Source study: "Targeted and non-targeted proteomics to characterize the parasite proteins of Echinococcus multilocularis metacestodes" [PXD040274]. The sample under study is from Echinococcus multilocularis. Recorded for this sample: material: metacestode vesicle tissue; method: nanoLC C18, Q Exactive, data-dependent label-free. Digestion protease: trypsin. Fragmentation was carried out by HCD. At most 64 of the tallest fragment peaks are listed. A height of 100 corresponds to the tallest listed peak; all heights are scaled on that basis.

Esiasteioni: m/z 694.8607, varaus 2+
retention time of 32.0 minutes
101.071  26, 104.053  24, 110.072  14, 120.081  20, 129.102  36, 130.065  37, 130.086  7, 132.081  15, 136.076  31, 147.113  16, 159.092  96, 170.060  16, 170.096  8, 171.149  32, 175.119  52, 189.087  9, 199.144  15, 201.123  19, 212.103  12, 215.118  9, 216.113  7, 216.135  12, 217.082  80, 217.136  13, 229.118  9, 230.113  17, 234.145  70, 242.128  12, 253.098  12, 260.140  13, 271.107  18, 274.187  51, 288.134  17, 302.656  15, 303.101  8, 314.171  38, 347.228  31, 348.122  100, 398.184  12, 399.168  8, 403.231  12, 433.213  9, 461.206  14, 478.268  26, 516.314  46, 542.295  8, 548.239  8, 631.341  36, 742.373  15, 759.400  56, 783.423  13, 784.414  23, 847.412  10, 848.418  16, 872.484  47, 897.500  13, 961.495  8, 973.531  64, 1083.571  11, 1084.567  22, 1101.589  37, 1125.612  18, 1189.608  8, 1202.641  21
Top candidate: WTQTLQDLEVR
Confidence in the match: 99%
Molecular formula: C61H97N17O20
Monoisotopic mass: 1387.7096 Da
Error: -2.0 ppm
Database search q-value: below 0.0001
Order not shown by the fragments: none
Assigned peaks:
101.07 → imm. Q
159.09 → imm. W
175.12 → y1
201.12 → internal DL-28
212.10 → internal TQ-18
229.12 → internal DL
230.11 → internal TQ
260.14 → a2
274.19 → y2
288.13 → b2
398.18 → b3-18
399.17 → b3-17
403.23 → y3
478.27 → y8-18^2
516.31 → y4
542.30 → y9-18^2
631.34 → y5
742.37 → y6-17
759.40 → y6
872.48 → y7
973.53 → y8
1083.57 → y9-18
1084.57 → y9-17
1101.59 → y9
1202.64 → y10